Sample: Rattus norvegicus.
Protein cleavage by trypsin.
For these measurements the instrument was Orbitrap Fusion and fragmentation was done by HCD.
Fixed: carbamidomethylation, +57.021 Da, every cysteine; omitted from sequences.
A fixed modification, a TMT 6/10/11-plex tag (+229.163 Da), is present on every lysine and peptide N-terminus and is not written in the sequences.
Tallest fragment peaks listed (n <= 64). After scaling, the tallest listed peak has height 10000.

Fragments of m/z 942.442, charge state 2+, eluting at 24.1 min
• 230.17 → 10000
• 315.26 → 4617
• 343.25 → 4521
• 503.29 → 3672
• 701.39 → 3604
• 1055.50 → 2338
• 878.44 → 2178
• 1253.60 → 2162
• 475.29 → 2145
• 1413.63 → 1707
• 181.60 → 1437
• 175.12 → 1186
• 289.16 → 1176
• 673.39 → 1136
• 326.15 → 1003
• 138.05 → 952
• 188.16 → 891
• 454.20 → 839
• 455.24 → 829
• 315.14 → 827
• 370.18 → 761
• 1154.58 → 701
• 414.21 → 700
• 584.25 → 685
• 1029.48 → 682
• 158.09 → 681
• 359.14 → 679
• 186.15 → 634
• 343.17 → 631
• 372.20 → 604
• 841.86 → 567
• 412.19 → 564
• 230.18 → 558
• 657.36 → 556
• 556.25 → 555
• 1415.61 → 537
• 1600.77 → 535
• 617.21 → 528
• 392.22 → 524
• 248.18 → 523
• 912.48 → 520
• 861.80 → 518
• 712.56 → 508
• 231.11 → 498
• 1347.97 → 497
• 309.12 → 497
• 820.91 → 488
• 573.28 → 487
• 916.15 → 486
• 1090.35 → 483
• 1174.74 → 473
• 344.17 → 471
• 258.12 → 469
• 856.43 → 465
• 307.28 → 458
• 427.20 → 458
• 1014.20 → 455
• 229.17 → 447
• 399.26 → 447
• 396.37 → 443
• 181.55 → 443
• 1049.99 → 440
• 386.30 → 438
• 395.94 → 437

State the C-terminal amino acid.
R, that is, arginine.

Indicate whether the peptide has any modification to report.
Yes, the peptide is modified: oxidation on M10 and oxidation on M11.

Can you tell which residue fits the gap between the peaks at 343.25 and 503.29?
That is a gap of 160.04, so it matches cysteine (C) with carbamidomethylation (residue mass 160.03).

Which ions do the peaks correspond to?
- y1 +R, 175.12
- y3 +GG, 289.16
- b1 +I, 343.25
- b2 +C, 503.29
- b4 +PT, 701.39
- b6 +PN, 912.48
- b8 +NQ, 1154.58
- y1-17, 158.09
- y4-64, 372.20
- a1, 315.26
- a2, 475.29
- a4, 673.39
- internal PNN, 326.15
- internal CPT, 359.14
- internal PNNQ, 454.20
- tag ion, 230.17

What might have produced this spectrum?
ICPTPNNQFM[Oxidation]M[Oxidation]GGR
Est. probability: 99%
Alternatives: none

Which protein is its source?
Ras GTPase-activating protein 1 (Rasa1, P50904), residues 392 to 405.

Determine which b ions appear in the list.
b1, b2, b4, b6 and b8.

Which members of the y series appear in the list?
y1 and y3.